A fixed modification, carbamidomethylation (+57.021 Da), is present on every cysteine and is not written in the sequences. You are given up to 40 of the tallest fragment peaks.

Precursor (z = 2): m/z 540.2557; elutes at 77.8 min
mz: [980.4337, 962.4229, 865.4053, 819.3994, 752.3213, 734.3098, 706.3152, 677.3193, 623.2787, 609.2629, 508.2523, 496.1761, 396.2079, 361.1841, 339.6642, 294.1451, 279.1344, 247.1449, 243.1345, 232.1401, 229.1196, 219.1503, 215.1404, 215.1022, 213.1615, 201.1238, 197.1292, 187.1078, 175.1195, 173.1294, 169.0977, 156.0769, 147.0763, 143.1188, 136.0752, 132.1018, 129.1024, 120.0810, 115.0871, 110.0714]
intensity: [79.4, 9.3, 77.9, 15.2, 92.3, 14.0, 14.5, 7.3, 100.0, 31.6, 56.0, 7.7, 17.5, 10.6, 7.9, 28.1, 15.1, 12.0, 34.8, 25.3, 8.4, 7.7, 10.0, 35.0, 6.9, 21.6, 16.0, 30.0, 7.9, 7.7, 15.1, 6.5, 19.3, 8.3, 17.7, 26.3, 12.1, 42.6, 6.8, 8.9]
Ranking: {"VDLEDFEGR": 0.99}
Mods: none
Error: +3.5 ppm
Matched intensity: 67%
Backbone bonds with an ion: 8 of 8
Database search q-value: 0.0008
Measured neutral mass: 1078.497 Da
Order not shown by the fragments: none
Peak identities: 120.0810 is Imm-F, 175.1195 is y1, 187.1078 is a2, 201.1238 is int(DL-CO), 215.1022 is b2, 215.1404 is int(LE-CO), 229.1196 is int(DL), 232.1401 is y2, 243.1345 is int(LE), 361.1841 is y3, 508.2523 is y4, 623.2787 is y5, 734.3098 is y6-H2O, 752.3213 is y6, 865.4053 is y7, 962.4229 is y8-H2O, 980.4337 is y8

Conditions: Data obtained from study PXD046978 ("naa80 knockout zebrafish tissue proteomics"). Sampled organism(s): Danio rerio. Sample conditions: material: gut; genotype: wild type. Proteins were cut into peptides with trypsin. Instrument and fragmentation method: Orbitrap Exploris 480, HCD.